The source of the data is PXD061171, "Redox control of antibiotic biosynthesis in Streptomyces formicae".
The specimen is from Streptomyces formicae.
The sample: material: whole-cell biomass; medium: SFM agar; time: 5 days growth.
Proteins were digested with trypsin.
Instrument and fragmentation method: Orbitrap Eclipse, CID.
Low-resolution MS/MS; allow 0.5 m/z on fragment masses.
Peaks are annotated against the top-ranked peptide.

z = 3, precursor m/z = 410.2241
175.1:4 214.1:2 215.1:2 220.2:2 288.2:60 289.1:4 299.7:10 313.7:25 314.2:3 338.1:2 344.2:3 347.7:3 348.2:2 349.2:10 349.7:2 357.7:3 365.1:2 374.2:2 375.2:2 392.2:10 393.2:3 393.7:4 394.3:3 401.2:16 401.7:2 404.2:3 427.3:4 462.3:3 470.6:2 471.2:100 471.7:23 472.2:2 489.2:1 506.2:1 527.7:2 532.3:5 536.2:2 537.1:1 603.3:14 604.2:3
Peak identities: 175.1: y_1, 288.2: y_2, 313.7: b_3++, 349.2: b_4++, 392.2: b_1, 393.2: b_1 isotope, 462.3: b_6-H2O++, 471.2: b_6++, 532.3: y_4, 603.3: y_5, 604.2: y_5 isotope
Candidates:
1) [TMTpro]-SPHAEDLR (near certain, 99%)
Modifications: a TMTpro tag on the N-terminus
Molecular formula: C46[13C]7H86N14[15N]2O17
Error: -2.3 ppm
Explained intensity: 69%
Bonds covered: 5 of 7
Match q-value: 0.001
Protein: DNA alkylation repair enzyme (KY5_7688, A0A291QMG9)
Order taken from the database: P2-H3, E5-D6